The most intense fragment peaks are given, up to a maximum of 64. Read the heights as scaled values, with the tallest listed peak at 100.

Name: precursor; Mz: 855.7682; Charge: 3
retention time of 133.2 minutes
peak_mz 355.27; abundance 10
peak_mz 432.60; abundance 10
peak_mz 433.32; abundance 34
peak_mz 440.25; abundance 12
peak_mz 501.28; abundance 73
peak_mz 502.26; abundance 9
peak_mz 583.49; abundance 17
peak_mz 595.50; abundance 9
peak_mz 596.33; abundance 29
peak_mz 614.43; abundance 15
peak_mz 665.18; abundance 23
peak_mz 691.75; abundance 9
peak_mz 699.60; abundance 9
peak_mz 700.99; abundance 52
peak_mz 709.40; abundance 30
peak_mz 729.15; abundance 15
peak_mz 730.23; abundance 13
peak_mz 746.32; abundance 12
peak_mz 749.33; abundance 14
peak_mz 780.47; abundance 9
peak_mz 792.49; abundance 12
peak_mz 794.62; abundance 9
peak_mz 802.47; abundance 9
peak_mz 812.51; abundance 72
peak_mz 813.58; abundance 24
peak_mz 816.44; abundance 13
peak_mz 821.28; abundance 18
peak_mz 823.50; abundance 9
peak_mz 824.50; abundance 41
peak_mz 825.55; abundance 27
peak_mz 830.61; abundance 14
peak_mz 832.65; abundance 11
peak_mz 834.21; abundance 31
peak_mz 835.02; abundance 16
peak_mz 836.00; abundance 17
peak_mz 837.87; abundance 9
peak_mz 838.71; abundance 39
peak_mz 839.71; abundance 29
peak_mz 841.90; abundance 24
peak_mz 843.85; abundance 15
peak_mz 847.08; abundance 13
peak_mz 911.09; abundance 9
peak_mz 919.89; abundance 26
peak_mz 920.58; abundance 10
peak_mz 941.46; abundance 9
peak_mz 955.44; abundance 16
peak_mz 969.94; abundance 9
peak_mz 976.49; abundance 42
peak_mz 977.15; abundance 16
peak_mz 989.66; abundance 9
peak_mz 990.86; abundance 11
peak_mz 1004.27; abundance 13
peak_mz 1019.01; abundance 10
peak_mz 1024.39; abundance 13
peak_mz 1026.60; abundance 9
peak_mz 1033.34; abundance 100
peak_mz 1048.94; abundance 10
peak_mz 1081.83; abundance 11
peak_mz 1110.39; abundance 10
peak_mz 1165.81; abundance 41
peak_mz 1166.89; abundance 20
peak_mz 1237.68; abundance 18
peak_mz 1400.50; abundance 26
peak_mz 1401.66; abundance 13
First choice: (+43.01)-GAHSAEIDPSTQYPIIDLLPEQK
Match confidence: likely, 75%
Not ruled out: none in contention
Neutral mass: 2564.283 Da
Explained peaks:
  501.28 y4
  614.43 y5
  955.44 y8
  1165.81 y10
  583.49 y10^2
  665.18 y11^2
  729.15 y12^2
  596.33 b6
  709.40 b7
  355.27 b7^2
  824.50 b8
  1237.68 b12
  1400.50 b13
  700.99 b13^2
  749.33 b14^2
  976.49 b18^2
  1033.34 b19^2
  1081.83 b20^2
  911.09 b17-18^2
  502.26 y4 M+1
  825.55 b8 M+1
  1166.89 y10 M+1
  1401.66 b13 M+1

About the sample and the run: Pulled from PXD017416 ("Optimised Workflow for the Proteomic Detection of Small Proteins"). Taxon: Bacillus subtilis subsp. subtilis str. 168. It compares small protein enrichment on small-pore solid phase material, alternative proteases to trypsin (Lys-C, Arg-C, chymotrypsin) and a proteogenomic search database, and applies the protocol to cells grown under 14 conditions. Protease: trypsin. Precursor fragmentation: CID. Fragment m/z values are accurate only to about 0.5.